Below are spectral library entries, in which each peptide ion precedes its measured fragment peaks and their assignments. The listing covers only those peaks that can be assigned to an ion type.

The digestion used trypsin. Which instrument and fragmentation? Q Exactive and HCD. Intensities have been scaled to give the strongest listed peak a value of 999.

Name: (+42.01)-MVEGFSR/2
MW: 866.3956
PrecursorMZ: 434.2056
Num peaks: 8
72.082 177 Imm-V
102.056 77 Imm-E
120.081 519 Imm-F
175.119 302 y1+
245.132 757 a2+
262.151 199 y2+
409.220 292 y3+
595.284 999 y5+
Reliability: 0.98

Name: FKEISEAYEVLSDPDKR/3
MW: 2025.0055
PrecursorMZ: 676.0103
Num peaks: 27
175.119 352 y1+
201.123 129 int(IS)
217.083 112 int(SE)
258.150 214 y4++
276.171 483 b2+
288.119 207 int(SEA)
303.214 880 y2+
405.214 324 b3+
415.723 192 y7++
515.295 888 y4+
611.306 110 y10++
626.986 244 y16+++
630.323 238 y5+
646.829 114 y11++
717.353 999 y6+
754.864 469 y13++
805.412 211 b7+
811.406 365 y14++
830.437 766 y7+
866.928 203 y15-H2O++
875.929 938 y15++
929.506 358 y8+
968.473 142 b8+
1058.548 254 y9+
1097.516 422 b9+
1196.582 273 b10+
1221.617 161 y10+
Reliability: 0.99